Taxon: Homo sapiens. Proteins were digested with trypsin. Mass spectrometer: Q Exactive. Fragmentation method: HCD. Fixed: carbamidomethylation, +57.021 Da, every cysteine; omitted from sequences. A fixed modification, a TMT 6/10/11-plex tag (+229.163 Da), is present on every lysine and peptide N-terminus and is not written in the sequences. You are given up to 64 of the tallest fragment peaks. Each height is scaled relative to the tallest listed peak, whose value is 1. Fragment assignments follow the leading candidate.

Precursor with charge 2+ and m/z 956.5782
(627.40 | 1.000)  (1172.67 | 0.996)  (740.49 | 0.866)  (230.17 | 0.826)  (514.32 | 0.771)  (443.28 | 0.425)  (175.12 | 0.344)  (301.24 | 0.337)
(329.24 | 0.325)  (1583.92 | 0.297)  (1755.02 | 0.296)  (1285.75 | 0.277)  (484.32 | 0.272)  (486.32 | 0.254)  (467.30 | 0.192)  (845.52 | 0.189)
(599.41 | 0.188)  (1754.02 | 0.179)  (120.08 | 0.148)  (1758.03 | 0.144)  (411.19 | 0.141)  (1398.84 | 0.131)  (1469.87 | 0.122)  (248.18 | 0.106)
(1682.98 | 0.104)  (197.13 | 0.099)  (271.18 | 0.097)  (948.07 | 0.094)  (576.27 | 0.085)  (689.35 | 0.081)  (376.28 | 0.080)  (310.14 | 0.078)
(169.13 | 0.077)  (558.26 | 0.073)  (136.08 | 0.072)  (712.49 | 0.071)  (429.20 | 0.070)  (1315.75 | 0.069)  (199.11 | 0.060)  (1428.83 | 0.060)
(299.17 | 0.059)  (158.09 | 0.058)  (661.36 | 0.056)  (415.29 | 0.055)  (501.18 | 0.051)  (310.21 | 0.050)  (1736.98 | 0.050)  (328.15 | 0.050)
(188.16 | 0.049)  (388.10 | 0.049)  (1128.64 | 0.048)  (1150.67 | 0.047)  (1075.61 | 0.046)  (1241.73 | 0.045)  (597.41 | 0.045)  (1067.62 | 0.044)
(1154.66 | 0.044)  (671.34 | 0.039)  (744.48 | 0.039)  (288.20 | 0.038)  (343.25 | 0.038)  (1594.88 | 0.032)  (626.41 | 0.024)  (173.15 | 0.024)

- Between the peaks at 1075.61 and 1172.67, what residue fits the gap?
  The spacing comes out at 97.06. That corresponds to proline (P), residue mass 97.05.

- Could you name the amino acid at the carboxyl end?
  R, that is, arginine.

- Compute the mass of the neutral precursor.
  Neutral mass: 1911.142 Da; formula: (m/z − 1.00728) × 2.

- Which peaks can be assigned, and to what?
  175.12 y1 +R, 288.20 y2 +I, 484.32 y4 +PV, 597.41 y5 +I, 744.48 y6 +F, 845.52 y7 +T, 1075.61 y9 +TE, 1172.67 y10 +P, 1285.75 y11 +L, 1398.84 y12 +L, 1469.87 y13 +A, 1583.92 y14 +N, 329.24 b1 +V, 443.28 b2 +N, 514.32 b3 +A, 627.40 b4 +L, 740.49 b5 +L, 1067.62 b8 +PTE, 1315.75 b10 +TF, 1428.83 b11 +I, 158.09 y1-NH3, 271.18 y2-NH3, 467.30 y4-NH3, 1154.66 y10-H2O, 1150.67 b9-H2O, 301.24 a1, 415.29 a2, 486.32 a3, 599.41 a4, 712.49 a5, 948.07 p-NH3 2+, 169.13 int(PV-CO), 197.13 int(PV), 199.11 int(PT), 299.17 int(NAL), 310.14 int(PTE-H2O), 310.21 int(IPV), 328.15 int(PTE), 429.20 int(PTET), 576.27 int(PTETF), 689.35 int(PTETFI), 120.08 Imm-F, 230.17 tag ion

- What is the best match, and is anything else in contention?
  VNALLPTETFIPVIR - very high, 99%

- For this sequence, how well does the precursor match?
  m/z calculated: 956.5771. Resulting error: +1.2 ppm.